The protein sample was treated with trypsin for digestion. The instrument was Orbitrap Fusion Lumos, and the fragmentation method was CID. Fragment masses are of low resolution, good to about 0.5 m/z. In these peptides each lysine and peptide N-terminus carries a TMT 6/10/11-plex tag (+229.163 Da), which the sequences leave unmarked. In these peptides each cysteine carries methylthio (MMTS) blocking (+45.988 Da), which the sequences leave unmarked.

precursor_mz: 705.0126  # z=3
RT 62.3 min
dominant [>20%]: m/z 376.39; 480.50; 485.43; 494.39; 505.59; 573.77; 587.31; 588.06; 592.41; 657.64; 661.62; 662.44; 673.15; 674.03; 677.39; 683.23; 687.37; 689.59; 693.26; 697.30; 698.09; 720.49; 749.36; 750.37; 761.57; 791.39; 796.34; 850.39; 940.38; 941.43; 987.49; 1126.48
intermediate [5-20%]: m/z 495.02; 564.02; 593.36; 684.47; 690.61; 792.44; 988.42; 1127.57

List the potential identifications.
QYVETHWCAQSEK 99%

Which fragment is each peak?
b10^2+ 761.57, y3 or a3 592.41, y6 940.38, y9^2+ 683.23, b8^2+ 661.62, b6^2+ 494.39, b7^2+ 587.31, y5 791.39, b4 749.36, b5 850.39, y6 M+1 941.43, b9^2+ 697.30, b6 987.49, b6-H2O^2+ 485.43, y7 1126.48, b4 M+1 750.37, y4 720.49, y7^2+ 564.02, y7 M+1 1127.57, b6 M+1 988.42, y5 M+1 792.44

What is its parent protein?
Importin-9 (IPO9, Q96P70), residues 83 to 95.

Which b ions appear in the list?
b4, b5, b6, b7, b8, b9 and b10.

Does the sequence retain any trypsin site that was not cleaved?
No missed cleavages.

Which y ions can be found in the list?
y4, y5, y6, y7 and y9.